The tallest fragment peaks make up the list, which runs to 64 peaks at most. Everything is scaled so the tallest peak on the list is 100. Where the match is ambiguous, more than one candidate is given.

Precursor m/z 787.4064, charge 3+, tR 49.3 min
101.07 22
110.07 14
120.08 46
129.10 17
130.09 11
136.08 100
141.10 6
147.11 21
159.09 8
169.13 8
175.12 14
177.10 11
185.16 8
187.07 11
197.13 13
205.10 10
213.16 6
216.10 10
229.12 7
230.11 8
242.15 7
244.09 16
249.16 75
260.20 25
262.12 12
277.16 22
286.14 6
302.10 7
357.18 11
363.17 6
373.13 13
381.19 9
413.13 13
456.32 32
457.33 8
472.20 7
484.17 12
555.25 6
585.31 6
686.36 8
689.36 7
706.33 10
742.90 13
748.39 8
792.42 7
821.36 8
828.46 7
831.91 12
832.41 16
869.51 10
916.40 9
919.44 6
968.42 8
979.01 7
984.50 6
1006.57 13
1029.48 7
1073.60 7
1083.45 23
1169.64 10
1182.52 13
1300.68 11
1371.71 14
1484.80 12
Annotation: 147.11 y1 +K | 260.20 y2 +L | 456.32 y4 +PV | 869.51 y8 | 1006.57 y9 +H | 1169.64 y10 +Y | 1300.68 y11 +M | 1371.71 y12 +A | 686.36 y12^2 | 1484.80 y13 +L | 742.90 y13^2 | 277.16 b2 +YL | 129.10 y1-H2O | 130.09 y1-NH3 | 249.16 a2 | 169.13 internal-PV-CO | 185.16 internal-VL-CO | 187.07 internal-DA | 197.13 internal-PV | 213.16 internal-VL | 242.15 internal-LQ | 286.14 internal-DAV | 302.10 internal-DAD | 357.18 internal-LQD | 373.13 internal-DADA | 101.07 immonium Q | 110.07 immonium H | 136.08 immonium Y
Top candidate: YLQDADAVLAMYHDQGLPVLK - 99%
Modifications: none
Chemical formula: C107H166N26O32S
Precursor mass error: +3.9 ppm
Matched intensity: 58%
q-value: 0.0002
Observed mass: 2359.197 Da
Likely interfering peptide: AGDNTIVFTNFVDFDSSYGHR, charge 3, m/z 788.03; its peaks: 175.12 y1 | 244.09 b3 | 706.33 y6 | 821.36 y7 | 968.42 y8 | 1083.45 y9 | 1182.52 y10

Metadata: Protease for the digest: trypsin. Instrument used: Q Exactive.